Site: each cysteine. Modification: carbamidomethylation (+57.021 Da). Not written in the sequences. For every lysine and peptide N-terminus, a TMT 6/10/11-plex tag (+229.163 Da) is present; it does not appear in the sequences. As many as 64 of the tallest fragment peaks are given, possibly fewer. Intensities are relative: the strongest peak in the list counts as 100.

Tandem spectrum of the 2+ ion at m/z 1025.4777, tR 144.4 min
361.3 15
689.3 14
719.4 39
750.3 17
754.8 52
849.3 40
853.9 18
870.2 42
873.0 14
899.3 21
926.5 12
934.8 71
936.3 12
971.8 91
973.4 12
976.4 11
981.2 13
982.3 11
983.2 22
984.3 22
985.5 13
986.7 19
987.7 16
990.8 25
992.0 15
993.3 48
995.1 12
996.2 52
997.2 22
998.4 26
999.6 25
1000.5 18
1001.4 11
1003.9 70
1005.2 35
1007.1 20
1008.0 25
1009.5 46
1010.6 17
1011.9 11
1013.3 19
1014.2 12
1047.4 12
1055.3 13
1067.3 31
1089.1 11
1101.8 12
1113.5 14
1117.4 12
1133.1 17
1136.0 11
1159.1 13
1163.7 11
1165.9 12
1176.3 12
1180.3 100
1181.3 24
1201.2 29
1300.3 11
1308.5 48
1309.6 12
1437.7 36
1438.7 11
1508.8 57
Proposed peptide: FQSSAVM(ox)ALQEACEAY (99%)
Modifications: oxidation on M7
Calculated mass: 2048.9386 Da
Error: +1.1 ppm
Explained intensity: 34%
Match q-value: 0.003
Measured neutral mass: 2048.941 Da
Fragment annotation:
m/z 750.3: b5
m/z 849.3: b6
m/z 870.2: y7
m/z 983.2: y8
m/z 996.2: b7
m/z 997.2: b7 M+1
m/z 1067.3: b8
m/z 1180.3: b9
m/z 1181.3: b9 M+1
m/z 1201.2: y10
m/z 1300.3: y11
m/z 1308.5: b10
m/z 1309.6: b10 M+1
m/z 1437.7: b11
m/z 1438.7: b11 M+1
m/z 1508.8: b12

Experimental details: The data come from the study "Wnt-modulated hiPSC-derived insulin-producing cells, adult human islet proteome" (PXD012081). The sample material stems from Homo sapiens. Proteins were subjected to digestion with trypsin. Run on Orbitrap Fusion, fragmented with CID. Low-resolution MS/MS; allow 0.5 m/z on fragment masses.